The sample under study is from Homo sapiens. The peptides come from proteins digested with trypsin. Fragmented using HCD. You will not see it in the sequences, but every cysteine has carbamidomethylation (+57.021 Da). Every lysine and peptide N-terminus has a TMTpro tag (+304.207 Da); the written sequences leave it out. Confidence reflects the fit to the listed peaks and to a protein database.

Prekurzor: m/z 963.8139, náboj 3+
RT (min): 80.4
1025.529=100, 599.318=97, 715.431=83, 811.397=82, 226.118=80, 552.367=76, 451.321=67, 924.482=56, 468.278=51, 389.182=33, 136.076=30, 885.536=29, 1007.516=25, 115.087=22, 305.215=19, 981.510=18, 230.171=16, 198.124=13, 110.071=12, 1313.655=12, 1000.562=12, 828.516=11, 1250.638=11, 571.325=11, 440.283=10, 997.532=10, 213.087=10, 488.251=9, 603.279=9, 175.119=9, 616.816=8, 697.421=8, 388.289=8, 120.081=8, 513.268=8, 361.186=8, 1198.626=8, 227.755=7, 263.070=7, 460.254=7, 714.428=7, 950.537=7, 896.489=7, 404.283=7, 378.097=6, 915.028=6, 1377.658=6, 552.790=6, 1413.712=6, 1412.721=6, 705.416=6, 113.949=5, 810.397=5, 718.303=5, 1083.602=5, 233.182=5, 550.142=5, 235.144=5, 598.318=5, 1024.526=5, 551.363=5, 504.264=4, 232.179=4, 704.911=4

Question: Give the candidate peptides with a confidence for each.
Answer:
1) YMPDLTPQYVDDM[Oxidation]DGLYTK (0.99)

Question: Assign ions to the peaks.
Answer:
m/z 451.321: y1
m/z 552.367: y2
m/z 715.431: y3
m/z 828.516: y4
m/z 885.536: y5
m/z 1000.562: y6
m/z 1377.658: y9
m/z 468.278: b1
m/z 599.318: b2
m/z 811.397: b4
m/z 924.482: b5
m/z 1025.529: b6
m/z 1250.638: b8
m/z 1413.712: b9
m/z 697.421: y3-H2O
m/z 1083.602: y7-CH4SO
m/z 1198.626: y8-CH4SO
m/z 1313.655: y9-CH4SO
m/z 1412.721: y10-CH4SO
m/z 1007.516: b6-H2O
m/z 440.283: a1
m/z 571.325: a2
m/z 896.489: a5
m/z 997.532: a6
m/z 198.124: int PQ-CO
m/z 213.087: int PD
m/z 226.118: int PQ
m/z 263.070: int DM[Oxidation]
m/z 378.097: int DDM[Oxidation]
m/z 389.182: int PQY
m/z 488.251: int PQYV
m/z 603.279: int PQYVD
m/z 718.303: int PQYVDD
m/z 136.076: imm(Y)
m/z 305.215: whole tag

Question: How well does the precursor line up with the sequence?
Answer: Compared with the calculated m/z (963.8109), the error amounts to +3.1 ppm.

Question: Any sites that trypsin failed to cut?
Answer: There are none.

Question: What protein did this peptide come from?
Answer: Polynucleotide 5'-hydroxyl-kinase NOL9 (NOL9, Q5SY16), residues 441 to 459.

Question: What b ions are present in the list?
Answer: b1, b2, b4, b5, b6, b8 and b9.